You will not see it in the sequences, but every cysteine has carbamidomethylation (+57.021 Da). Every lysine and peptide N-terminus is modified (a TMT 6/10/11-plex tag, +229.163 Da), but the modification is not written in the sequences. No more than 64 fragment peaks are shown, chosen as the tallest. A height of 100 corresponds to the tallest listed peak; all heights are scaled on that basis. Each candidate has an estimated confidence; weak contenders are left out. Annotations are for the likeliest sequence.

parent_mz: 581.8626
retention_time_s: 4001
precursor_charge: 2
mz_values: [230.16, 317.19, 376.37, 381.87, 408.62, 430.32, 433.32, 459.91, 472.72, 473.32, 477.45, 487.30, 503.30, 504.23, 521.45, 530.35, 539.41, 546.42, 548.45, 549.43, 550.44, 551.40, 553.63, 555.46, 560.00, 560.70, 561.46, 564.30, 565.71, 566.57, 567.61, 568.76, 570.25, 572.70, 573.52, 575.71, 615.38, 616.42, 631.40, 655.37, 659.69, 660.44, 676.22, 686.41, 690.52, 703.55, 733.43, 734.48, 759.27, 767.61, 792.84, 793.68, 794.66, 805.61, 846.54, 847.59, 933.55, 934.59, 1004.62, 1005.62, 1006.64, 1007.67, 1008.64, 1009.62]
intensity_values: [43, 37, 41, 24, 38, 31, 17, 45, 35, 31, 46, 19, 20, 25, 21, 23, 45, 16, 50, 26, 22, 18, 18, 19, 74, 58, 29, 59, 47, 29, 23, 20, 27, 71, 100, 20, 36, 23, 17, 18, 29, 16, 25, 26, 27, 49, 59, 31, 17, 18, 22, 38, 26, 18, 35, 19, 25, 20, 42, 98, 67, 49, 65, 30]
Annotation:
mz,ion
376.37,y1
477.45,y2
548.45,y3
733.43,y5
846.54,y6
317.19,b1
430.32,b2
487.30,b3
615.38,b4
686.41,b5
530.35,y3-H2O
572.70,p-H2O²⁺
734.48,y5 iso1
847.59,y6 iso1
Shortlist:
1) SLGQATK (0.99)
PTMs: only the fixed ones
Formula: C45[13C]8H93N11[15N]2O15
Monoisotopic mass: 1161.7123 Da
Intensity explained: 24%
Backbone bonds with an ion: 6 of 6
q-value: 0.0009
Species: Homo sapiens
Stretches of unproven order: none

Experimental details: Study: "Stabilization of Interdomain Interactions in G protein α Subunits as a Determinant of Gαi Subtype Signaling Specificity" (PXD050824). The sample material stems from Homo sapiens. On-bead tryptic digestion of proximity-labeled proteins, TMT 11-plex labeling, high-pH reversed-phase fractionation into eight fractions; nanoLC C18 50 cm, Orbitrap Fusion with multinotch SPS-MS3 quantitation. Peptides were produced with trypsin as the protease. Precursors were fragmented using CID; instrument: Orbitrap Fusion. Expect fragment mass errors of up to 0.5 m/z.